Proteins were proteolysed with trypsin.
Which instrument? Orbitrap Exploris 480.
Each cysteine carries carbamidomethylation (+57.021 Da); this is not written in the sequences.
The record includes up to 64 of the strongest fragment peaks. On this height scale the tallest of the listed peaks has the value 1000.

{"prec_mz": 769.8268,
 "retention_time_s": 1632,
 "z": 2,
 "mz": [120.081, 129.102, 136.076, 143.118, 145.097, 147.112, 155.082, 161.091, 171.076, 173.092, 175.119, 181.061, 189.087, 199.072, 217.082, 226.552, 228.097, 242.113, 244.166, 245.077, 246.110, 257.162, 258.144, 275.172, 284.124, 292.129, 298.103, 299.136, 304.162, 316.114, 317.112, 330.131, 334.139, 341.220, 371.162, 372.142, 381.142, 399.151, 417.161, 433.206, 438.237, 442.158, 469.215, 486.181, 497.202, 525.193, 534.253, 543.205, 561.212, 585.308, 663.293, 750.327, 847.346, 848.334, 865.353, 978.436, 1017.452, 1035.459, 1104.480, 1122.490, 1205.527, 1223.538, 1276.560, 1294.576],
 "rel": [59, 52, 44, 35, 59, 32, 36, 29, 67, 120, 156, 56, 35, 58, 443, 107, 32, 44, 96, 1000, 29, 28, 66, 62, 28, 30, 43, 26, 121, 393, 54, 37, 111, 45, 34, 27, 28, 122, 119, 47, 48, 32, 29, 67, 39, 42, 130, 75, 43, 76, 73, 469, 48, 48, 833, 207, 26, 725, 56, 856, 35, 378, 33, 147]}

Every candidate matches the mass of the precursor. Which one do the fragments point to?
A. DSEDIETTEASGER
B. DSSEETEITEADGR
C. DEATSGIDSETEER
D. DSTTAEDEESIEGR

C

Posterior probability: 99%
Matched peaks: b2 at 245.08; y10 at 1122.49; y7 at 865.35; y9 at 1035.46; y6 at 750.33; a2 at 217.08; b3 at 316.11; y11 at 1223.54; y8 at 978.44; y1 at 175.12; y12 at 1294.58; y4 at 534.25; b4-H2O at 399.15; y2 at 304.16; internal-AT at 173.09; b4 at 417.16; b6-H2O at 543.21; y5 at 663.29; internal-TS-H2O at 171.08; b5-H2O at 486.18; internal-SGI at 258.14; internal-AT-CO at 145.10; y10-H2O at 1104.48; y7-NH3 at 848.33; y7-H2O at 847.35; y3 at 433.21; b6 at 561.21; b3-H2O at 298.10; internal-AT-H2O at 155.08; internal-TS at 189.09; y11-H2O at 1205.53; y12-H2O at 1276.56; internal-TSG-H2O at 228.10; internal-TSG at 246.11; internal-TS-CO at 161.09; y9-H2O at 1017.45